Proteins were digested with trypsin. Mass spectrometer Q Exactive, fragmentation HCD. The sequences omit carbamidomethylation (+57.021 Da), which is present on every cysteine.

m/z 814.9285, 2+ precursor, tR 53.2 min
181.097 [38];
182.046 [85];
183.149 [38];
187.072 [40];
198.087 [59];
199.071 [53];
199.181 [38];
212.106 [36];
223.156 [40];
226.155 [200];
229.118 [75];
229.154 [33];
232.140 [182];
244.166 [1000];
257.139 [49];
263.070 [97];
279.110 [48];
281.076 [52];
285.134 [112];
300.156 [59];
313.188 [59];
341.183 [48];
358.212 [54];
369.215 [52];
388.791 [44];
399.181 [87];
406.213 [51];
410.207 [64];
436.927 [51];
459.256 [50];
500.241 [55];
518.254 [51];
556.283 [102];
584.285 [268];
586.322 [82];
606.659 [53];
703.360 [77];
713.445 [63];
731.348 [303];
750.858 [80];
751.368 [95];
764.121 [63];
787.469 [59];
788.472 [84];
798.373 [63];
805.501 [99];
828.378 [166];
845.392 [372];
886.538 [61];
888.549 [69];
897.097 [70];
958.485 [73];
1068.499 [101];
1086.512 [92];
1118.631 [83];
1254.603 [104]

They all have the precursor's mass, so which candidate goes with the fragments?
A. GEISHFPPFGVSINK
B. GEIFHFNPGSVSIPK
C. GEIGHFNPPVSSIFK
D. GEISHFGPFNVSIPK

GEIFHFNPGSVSIPK, choice B.

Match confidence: near certain
Peak assignments:
  187.072 b2
  226.155 y2-18
  244.166 y2
  257.139 int FH-28
  285.134 int FH
  300.156 b3
  341.183 int PGSV
  399.181 int HFN
  500.241 b9(2+)
  584.285 b5
  703.360 a6
  731.348 b6
  828.378 b7-17
  845.392 b7
  1068.499 b10-18
  1086.512 b10
  1254.603 b12-18